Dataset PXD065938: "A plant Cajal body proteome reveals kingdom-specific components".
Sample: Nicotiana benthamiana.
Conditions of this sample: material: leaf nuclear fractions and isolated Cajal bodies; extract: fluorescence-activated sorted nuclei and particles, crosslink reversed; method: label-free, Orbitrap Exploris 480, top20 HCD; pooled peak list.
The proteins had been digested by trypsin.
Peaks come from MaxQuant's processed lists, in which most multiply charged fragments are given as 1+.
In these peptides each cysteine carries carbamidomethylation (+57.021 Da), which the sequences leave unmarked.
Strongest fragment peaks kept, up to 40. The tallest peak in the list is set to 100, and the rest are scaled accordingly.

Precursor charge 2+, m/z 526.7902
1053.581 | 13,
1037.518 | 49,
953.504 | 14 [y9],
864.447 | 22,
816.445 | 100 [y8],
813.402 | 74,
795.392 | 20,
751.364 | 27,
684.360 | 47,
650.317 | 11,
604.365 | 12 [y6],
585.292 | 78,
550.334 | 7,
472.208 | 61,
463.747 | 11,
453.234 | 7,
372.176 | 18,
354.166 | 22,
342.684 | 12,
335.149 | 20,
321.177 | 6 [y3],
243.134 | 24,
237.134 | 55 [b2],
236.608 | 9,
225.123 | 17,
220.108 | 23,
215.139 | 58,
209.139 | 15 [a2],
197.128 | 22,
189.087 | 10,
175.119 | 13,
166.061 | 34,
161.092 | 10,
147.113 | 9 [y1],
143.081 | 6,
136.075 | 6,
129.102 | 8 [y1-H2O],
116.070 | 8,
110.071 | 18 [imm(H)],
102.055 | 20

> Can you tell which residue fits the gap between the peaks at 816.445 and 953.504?
The gap equals 137.059 and corresponds to histidine (H), which has a residue mass of 137.059.

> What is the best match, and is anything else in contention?
1. VHPDIGISSK 99%

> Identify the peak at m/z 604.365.
The ion at m/z 604.365 is y6, corresponding to the last 6 residues (IGISSK), charge 1+.

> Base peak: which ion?
m/z 816.445: y8, the last 8 residues (PDIGISSK), charge 1+.